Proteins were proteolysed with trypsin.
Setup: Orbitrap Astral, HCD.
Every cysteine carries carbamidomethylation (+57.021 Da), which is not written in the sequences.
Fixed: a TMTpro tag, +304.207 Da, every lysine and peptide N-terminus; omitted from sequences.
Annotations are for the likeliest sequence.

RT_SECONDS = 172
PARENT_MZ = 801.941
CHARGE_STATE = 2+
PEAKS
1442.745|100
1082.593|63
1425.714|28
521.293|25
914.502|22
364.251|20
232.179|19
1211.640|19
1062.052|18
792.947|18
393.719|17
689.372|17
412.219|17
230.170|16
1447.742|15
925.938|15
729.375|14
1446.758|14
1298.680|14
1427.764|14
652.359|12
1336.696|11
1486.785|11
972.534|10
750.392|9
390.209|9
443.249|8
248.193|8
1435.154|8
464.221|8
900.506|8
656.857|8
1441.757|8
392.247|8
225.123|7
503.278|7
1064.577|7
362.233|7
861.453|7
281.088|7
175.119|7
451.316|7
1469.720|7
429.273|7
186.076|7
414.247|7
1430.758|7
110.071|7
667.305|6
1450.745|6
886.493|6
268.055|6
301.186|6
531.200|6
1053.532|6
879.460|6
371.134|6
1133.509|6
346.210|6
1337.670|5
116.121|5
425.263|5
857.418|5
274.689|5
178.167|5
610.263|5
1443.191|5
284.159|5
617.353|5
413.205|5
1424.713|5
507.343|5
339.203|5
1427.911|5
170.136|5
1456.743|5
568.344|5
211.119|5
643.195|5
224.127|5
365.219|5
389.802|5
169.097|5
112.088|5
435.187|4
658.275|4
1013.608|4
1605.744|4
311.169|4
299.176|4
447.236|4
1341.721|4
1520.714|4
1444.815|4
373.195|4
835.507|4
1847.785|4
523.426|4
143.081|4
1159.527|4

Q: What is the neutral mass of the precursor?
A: With 1.00728 as the proton mass, (m/z − 1.00728) × 2 = 1601.867 Da.

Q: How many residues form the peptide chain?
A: It contains 12 residues.

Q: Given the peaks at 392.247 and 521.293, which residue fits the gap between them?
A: Observed 129.046, residue mass 129.043, matched to glutamate (E).

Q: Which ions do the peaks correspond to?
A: 175.119 [y1 +R], 390.209 [y3 +QS], 914.502 [y8], 1082.593 [y10 +PA], 1211.640 [y11 +E], 392.247 [b1 +S], 521.293 [b2 +E], 689.372 [b4 +PA], 972.534 [b7 +PVS], 1341.721 [b10 +QLQ], 1064.577 [y10-H2O], 503.278 [b2-H2O], 364.251 [a1], 792.947 [precursor-H2O++], 284.159 [internal PVS], 365.219 [internal PAPV], 412.219 [internal PVSQ]

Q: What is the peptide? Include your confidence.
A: SEPAPVSQLQSR (firm)

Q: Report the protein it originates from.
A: Septin-9 (SEPTIN9, Q9UHD8), residues 211 to 222.

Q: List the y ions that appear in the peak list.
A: y1, y3, y8, y10 and y11.

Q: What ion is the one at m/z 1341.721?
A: Peak m/z 1341.721 -> b10: the first 10 residues (SEPAPVSQLQ), charge 1+.